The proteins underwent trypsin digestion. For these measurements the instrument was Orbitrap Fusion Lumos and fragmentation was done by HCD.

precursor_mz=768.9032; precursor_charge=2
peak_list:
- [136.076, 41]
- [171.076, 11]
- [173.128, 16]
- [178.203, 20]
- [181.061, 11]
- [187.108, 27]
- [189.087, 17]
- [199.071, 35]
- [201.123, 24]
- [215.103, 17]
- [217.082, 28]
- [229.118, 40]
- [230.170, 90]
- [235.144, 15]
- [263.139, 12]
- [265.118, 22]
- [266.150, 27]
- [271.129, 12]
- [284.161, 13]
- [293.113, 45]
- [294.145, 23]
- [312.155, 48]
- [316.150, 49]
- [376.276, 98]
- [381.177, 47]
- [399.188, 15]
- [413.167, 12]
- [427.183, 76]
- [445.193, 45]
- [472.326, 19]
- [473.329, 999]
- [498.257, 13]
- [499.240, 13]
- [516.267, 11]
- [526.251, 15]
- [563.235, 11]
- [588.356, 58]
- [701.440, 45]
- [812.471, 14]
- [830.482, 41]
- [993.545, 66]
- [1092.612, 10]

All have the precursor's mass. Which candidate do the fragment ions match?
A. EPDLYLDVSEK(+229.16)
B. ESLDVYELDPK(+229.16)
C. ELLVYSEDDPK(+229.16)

The peptide is ESLDVYELDPK(+229.16) (B).

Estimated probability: 99%
Assignments: 136.076 = imm. Y | 173.128 = internal SL-28 | 187.108 = internal DV-28 | 189.087 = a2 | 199.071 = b2-18 | 201.123 = internal SL | 215.103 = internal DV | 217.082 = b2 | 229.118 = internal LD | 230.170 = whole tag | 235.144 = internal VY-28 | 263.139 = internal VY | 265.118 = internal YE-28 | 293.113 = internal YE | 312.155 = b3-18 | 316.150 = internal SLD | 376.276 = y1 | 427.183 = b4-18 | 445.193 = b4 | 473.329 = y2 | 526.251 = b5-18 | 588.356 = y3 | 701.440 = y4 | 812.471 = y5-18 | 830.482 = y5 | 993.545 = y6 | 1092.612 = y7